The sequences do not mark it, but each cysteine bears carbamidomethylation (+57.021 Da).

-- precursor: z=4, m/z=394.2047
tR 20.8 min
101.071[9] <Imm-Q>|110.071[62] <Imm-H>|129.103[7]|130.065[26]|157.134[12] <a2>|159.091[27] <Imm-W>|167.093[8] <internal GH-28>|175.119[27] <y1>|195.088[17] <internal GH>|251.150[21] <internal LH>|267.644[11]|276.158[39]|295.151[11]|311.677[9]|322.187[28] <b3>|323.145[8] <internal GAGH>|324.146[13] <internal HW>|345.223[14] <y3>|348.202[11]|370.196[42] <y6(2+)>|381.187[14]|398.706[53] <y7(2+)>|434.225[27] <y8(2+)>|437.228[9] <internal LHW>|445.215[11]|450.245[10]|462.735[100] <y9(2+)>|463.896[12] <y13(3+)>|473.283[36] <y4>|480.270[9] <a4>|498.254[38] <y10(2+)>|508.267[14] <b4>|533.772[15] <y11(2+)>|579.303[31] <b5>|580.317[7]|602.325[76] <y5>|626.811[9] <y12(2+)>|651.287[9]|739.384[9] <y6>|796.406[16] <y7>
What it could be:
  ALHWAAGAGHEQAVR (0.99)
Modified residues: none
Calculated mass: 1572.7910 Da
Matched intensity: 82%
Backbone bonds with an ion: 12 of 14
Observed mass: 1572.790 Da
Cleavage: one end was not made by the enzyme

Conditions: Recorded for this sample: run type: standard; material: synthetic tryptic peptide pool. The peptide ions were fragmented by HCD; the mass spectrometer was Orbitrap Fusion ETD. Material: synthetic peptides.